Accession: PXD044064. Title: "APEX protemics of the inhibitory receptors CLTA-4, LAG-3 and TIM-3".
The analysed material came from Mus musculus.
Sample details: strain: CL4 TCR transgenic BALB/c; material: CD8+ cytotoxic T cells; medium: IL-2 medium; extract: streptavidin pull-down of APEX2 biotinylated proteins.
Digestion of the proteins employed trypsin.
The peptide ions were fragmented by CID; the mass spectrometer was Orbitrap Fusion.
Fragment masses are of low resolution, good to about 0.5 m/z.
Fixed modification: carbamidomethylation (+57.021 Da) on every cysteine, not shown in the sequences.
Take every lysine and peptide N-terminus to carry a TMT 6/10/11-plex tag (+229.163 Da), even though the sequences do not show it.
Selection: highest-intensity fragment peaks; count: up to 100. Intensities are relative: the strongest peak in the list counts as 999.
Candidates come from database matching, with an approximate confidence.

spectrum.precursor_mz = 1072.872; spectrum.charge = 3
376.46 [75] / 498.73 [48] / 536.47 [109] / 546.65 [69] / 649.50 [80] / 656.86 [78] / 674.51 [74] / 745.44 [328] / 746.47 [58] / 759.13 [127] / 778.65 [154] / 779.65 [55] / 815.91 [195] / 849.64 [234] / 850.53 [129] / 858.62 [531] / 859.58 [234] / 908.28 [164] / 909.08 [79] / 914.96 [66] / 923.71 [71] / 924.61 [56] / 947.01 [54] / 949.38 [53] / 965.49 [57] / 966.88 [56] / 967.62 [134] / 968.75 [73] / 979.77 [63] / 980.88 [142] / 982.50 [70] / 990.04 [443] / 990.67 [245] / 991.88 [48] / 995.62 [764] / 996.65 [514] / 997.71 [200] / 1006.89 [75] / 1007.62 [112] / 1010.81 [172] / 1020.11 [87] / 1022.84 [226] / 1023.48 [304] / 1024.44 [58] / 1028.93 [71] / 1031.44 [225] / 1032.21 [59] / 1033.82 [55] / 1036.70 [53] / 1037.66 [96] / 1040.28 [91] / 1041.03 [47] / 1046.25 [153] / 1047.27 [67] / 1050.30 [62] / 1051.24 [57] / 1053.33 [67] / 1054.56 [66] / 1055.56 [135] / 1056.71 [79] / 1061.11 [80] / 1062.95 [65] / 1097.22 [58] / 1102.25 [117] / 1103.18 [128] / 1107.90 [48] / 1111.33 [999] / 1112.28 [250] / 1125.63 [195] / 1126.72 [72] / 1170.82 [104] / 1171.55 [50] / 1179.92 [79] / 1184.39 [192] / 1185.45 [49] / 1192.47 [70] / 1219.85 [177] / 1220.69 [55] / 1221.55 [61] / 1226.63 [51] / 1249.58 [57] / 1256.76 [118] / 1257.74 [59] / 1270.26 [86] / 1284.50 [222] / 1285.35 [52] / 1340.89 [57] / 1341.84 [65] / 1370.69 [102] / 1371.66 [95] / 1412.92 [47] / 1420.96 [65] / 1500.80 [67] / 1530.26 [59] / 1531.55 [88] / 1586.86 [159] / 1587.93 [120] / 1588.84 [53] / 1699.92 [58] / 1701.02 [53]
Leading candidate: SSAAQAIHPGYGFLSEN[Deamidated]MEFAELCK (0.40); SSAAQAIHPGYGFLSENMEFAELCK as its M+1 isotope (0.15); anything else (0.45)
Neutral mass: 3215.594 Da
Labelled peaks for the first candidate:
ion	m/z
y1	376.46
y2	536.47
y3	649.50
b5	674.51
b6	745.44
b6 M+1	746.47
b13^2	759.13
y4	778.65
y4 M+1	779.65
b14^2	815.91
y5	849.64
y5 M+1	850.53
b7	858.62
b7 M+1	859.58
b16^2	923.71
a8 or y24^3	967.62
b8	995.62
y6	996.65
y6 M+1	997.71
b18-H2O^2	1037.66
b19-H2O^2	1102.25
b19^2	1111.33
y7	1125.63
y7 M+1	1126.72
y8	1256.76
y8 M+1	1257.74
b22^2	1284.50
y10	1500.80
b15-NH3	1699.92